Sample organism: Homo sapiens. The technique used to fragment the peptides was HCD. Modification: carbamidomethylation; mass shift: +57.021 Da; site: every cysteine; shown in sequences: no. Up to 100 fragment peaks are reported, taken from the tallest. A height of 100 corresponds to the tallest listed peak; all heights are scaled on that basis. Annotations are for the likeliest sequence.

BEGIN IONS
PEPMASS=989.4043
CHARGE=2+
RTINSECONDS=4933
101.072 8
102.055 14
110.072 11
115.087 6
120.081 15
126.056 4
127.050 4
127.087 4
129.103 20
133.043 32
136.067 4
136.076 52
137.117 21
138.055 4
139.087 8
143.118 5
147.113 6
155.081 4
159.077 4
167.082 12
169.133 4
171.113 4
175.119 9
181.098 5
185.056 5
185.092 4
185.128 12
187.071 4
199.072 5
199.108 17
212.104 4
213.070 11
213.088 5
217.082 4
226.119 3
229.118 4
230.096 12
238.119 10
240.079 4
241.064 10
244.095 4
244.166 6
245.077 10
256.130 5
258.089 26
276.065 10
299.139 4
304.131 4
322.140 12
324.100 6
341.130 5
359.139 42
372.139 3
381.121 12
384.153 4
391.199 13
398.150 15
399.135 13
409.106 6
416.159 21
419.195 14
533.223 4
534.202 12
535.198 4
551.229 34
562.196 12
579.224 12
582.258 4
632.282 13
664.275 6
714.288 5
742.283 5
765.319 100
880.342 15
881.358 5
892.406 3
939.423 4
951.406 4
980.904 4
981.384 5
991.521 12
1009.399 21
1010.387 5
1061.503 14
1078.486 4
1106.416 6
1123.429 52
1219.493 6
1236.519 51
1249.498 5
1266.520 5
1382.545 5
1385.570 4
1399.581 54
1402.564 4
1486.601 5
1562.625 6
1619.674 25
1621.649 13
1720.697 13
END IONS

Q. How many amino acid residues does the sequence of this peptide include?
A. The peptide is 16 residues long.

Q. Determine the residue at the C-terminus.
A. Aspartate [D].

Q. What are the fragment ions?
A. 102.06 is immonium E | 133.04 is a_1 | 136.08 is immonium Y | 159.08 is internal TG | 171.11 is internal PT-CO | 181.10 is internal PT-H2O | 199.07 is internal DT-H2O | 199.11 is internal PT | 217.08 is internal DT | 230.10 is a_2 | 238.12 is internal PTG-H2O | 240.08 is b_2-H2O | 244.10 is internal NE | 245.08 is internal ED | 256.13 is internal PTG | 258.09 is b_2 | 276.07 is internal CD | 304.13 is internal TGY-H2O | 322.14 is internal TGY | 341.13 is b_3-H2O | 359.14 is b_3 | 384.15 is internal GYY | 391.20 is internal YLN | 398.15 is b_4-H2O | 409.11 is y_3 | 416.16 is b_4 | 419.20 is internal PTGY | 551.23 is a_5 | 579.22 is b_5 | 582.26 is internal PTGYY | 664.28 is y_5 | 714.29 is a_6 | 742.28 is b_6 | 765.32 is y_6 | 880.34 is y_7 | 951.41 is b_8-H2O | 980.90 is precursor-NH3^2+ | 1009.40 is y_8 | 1106.42 is y_9-NH3 | 1123.43 is y_9 | 1219.49 is y_10-NH3 | 1236.52 is y_10 | 1382.55 is y_11-NH3 | 1399.58 is y_11 | 1562.63 is y_12 | 1619.67 is y_13 | 1720.70 is y_14

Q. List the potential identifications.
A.
1. CPTGYYLNEDTRVCDD | secure, 99%

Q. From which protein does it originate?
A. Fibrillin-1 (FBN1, P35555), residues 1633 to 1648.

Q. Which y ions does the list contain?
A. y3, y5, y6, y7, y8, y9, y10, y11, y12, y13 and y14.

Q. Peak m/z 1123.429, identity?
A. The peak at m/z 1123.429 belongs to y_9, i.e. the last 9 residues (NEDTRVCDD), charge 1+.

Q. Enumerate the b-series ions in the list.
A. b2, b3, b4, b5 and b6.